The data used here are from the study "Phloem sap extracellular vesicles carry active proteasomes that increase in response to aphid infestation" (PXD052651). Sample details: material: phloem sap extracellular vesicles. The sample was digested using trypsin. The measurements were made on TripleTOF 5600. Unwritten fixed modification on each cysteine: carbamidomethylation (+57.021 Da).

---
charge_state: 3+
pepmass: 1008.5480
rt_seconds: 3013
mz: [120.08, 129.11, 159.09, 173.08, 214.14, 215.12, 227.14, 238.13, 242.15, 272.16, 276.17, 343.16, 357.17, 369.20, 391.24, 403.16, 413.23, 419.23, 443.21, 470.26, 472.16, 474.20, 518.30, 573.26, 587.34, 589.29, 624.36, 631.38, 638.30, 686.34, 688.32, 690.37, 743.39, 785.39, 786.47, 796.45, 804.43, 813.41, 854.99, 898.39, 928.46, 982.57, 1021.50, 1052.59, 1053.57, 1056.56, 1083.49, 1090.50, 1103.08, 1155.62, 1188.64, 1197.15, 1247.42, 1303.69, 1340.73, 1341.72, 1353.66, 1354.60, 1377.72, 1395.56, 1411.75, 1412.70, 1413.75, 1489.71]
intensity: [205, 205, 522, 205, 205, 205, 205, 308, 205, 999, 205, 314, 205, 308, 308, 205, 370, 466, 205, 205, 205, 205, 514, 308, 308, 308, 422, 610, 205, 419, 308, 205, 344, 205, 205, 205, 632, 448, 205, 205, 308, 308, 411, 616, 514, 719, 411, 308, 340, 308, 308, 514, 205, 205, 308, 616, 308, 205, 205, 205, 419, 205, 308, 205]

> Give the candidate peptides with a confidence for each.
TAVFVLSTLQQIDPVAGQVSALVLCHTR
Confidence in the match: 99%
Other contenders: nothing close

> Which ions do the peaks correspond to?
413.23: y_3 +HTR; 573.26: y_4 +C; 686.34: y_5 +L; 1056.56: y_9; 1155.62: y_10 +V; 1340.73: y_12 +GQ; 1411.75: y_13 +A; 804.43: y_15^2+ +PV; 1103.08: y_20^2+; 1197.15: y_22^2+ +ST; 272.16: b_3 +TAV; 419.23: b_4 +F; 518.30: b_5 +V; 631.38: b_6 +L; 1188.64: b_11; 120.08: immonium F

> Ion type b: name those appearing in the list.
b3, b4, b5, b6 and b11.

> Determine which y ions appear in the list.
y3, y4, y5, y9, y10, y12, y13, y15, y20 and y22.